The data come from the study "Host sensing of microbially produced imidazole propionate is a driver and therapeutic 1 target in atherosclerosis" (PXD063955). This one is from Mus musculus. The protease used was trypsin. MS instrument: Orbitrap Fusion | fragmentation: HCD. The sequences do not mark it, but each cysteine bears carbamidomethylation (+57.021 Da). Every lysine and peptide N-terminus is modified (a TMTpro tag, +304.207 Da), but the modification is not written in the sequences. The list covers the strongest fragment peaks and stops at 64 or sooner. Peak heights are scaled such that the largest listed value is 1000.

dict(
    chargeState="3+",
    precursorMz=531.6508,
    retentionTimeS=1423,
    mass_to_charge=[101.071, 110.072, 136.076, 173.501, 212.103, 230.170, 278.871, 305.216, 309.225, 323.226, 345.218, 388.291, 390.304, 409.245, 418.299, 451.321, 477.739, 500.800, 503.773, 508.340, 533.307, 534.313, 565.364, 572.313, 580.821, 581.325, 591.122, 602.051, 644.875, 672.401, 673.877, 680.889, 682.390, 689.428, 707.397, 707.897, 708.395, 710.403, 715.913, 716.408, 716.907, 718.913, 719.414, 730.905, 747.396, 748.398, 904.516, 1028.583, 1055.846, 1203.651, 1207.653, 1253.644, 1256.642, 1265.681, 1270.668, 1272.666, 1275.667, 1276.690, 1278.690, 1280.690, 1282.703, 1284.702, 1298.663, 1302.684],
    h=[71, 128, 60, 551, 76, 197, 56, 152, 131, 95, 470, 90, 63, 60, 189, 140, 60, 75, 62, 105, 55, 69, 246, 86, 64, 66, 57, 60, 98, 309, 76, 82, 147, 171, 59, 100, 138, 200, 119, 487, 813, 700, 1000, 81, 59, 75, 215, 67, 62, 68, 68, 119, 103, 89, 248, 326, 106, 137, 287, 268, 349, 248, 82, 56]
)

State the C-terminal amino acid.
K, that is, lysine.

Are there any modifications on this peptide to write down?
No, none to report.

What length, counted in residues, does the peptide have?
9 residues in total.

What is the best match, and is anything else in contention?
IRDPNQGGK, confident

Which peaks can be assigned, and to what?
101.071 = immonium Q, 305.216 = tag ion, 345.218 = b3^2, 390.304 = a1, 418.299 = b1, 451.321 = y1, 508.340 = y2, 565.364 = y3, 672.401 = b3-NH3, 689.428 = b3, 904.516 = y6, 1028.583 = b6